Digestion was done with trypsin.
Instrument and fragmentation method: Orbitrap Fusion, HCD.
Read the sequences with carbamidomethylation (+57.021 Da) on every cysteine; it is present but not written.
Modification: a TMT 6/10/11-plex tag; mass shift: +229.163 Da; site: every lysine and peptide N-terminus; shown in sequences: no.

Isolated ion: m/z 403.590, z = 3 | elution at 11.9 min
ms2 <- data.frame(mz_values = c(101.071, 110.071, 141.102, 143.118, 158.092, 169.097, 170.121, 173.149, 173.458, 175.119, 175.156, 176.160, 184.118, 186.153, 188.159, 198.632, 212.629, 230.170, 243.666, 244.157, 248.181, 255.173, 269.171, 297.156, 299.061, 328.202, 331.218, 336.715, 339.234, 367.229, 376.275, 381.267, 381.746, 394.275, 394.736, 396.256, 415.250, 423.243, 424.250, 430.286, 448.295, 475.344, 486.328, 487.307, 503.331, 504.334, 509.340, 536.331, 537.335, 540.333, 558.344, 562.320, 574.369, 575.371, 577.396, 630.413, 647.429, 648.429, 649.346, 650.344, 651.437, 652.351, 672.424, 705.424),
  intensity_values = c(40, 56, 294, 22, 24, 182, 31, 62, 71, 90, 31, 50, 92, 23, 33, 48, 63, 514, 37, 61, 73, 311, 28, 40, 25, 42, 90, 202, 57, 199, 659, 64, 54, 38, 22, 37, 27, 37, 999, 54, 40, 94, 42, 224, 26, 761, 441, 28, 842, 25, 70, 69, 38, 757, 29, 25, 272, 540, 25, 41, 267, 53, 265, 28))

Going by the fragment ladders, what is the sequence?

The neutral mass is 1207.748 Da for the 3+ precursor at m/z 403.590.

The y-ion series, read from the C-terminus, with a start of 19.018 (water plus a proton):
y1 376.275: +357.257 = K(+229.16)
y2 504.334: +128.059 = Q
y3 575.371: +71.037 = A
y4 672.424: +97.053 = P
Interval from the last y ion to the full peptide (MH+): 536.33 = an open gap

b series, N-terminal residue first, counted from a proton (1.007):
b1 367.229: +366.222 = H with the terminal +229.16
b2 424.250: +57.021 = G
b3 537.335: +113.085 = L/I
b5 705.424: +168.089 = perhaps A + P (order unknown)
How far from the last b ion to MH+ minus water? 485.32 = perhaps K(+229.16) + Q (order unknown)

Result: HGIPAQK, 1207.744 Da (calculated). These steps cannot tell L from I.

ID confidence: 99%
Labelled peaks: immonium Q = 101.07, immonium H = 110.07, internal-PA-CO = 141.10, internal-PA = 169.10, b1 2+ = 184.12, b2 2+ = 212.63, tag ion = 230.17, y2-NH3 2+ = 244.16, b3 2+ = 269.17, internal-PAQ = 297.16, y4-NH3 2+ = 328.20, y4 2+ = 336.72, a1 = 339.23, b1 = 367.23, y1 = 376.28, a2 = 396.26, b2 = 424.25, y2-NH3 = 487.31, y2 = 504.33, a3 = 509.34, b3 = 537.34, y3-NH3 = 558.34, y3 = 575.37, y4 = 672.42, b5 = 705.42